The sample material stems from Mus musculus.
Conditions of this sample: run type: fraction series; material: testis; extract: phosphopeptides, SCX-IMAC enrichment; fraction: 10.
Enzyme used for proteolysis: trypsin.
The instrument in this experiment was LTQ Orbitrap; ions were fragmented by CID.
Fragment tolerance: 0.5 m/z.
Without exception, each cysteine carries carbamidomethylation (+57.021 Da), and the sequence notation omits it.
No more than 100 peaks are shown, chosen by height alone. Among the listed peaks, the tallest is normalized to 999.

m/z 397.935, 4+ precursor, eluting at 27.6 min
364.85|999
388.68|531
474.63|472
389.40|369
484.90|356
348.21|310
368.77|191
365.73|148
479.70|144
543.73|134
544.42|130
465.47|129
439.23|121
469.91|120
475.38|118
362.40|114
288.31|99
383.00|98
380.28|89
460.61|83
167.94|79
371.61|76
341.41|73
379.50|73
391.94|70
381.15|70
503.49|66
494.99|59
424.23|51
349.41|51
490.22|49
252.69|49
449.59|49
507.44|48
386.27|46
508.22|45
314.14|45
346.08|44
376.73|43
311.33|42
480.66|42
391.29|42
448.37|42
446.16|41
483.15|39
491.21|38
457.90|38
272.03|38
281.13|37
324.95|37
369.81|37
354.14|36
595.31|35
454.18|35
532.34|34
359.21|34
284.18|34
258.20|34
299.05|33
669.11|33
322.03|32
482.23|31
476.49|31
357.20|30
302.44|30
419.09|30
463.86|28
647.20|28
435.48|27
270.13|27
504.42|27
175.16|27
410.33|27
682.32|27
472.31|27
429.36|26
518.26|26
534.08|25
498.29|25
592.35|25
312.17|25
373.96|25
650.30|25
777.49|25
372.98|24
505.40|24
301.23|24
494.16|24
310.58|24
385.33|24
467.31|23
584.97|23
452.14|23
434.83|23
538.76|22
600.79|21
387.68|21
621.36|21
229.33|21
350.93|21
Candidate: DGSEAQAEAAAQDLGR (0.75)
Observed mass: 1587.711 Da
Fragment assignments:
  389.40 b4
  460.61 y4 or b5